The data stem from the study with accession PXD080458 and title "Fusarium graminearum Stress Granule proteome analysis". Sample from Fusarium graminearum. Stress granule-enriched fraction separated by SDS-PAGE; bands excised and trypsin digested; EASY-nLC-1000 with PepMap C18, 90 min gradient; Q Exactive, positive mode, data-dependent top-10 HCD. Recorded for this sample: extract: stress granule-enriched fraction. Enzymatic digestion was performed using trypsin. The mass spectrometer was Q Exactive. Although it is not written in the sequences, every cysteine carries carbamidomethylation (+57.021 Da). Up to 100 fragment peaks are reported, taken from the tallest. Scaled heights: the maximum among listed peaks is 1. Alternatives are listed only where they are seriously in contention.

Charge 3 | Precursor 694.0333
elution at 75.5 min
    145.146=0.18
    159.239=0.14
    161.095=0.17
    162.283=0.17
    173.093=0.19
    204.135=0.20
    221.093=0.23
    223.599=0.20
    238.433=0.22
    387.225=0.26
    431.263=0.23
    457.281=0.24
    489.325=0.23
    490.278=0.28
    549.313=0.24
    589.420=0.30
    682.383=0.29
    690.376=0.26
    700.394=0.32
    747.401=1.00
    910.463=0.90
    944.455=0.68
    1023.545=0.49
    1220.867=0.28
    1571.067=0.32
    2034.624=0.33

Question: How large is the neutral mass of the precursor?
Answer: Result 2079.078 Da; calc: (m/z − 1.00728) × 3.

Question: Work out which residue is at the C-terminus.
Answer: The residue is lysine (K).

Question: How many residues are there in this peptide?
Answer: 21 residues long.

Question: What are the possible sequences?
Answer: {"TALTEALEDILYGSTAGAVGK": "99%"}

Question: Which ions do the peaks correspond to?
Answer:
747.401	y9
910.463	y10
944.455	b9
1023.545	y11
700.394	b7
682.383	b7-H2O
690.376	y8
387.225	b4
221.093	internal YG
431.263	y5
204.135	y2
173.093	b2

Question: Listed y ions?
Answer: y2, y5, y8, y9, y10 and y11.

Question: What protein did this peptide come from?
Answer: Uncharacterized protein (FUG_LOCUS257854, A0A2H3FX22, Gibberella zeae), residues 22 to 42.

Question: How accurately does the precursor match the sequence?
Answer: Theoretical m/z 694.0318; mass error +2.2 ppm.